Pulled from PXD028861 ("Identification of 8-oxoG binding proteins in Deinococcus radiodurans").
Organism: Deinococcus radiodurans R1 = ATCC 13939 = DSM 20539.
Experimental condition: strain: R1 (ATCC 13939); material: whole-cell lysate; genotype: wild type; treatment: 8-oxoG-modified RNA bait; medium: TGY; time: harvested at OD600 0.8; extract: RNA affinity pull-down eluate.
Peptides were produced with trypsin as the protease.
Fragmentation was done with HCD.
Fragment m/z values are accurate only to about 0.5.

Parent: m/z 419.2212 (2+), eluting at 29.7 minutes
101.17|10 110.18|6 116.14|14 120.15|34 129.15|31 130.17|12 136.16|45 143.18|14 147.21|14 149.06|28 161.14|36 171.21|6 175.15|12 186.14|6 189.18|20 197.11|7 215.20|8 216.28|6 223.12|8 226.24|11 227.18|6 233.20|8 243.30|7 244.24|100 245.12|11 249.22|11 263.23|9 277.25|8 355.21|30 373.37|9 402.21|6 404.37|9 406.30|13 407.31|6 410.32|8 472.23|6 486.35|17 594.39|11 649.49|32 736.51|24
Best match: TSYLEPK
Confidence: high, 99%
Modified residues: none | Elemental formula: C38H60N8O13 | Precursor mass error: -0.2 ppm | Matched intensity: 55% | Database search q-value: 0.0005 | Protein's organism: Deinococcus radiodurans | Order not fixed by the main ion series: none
Assigned peaks: y1-H2O 129.15, Imm-Y 136.16, y1 147.21, a2 161.14, b2-H2O 171.21, b2 189.18, y2-H2O 226.24, y2 244.24, y3 373.37, prec-H2O^2 410.32, y4 486.35, b5 594.39, y5 649.49, y6 736.51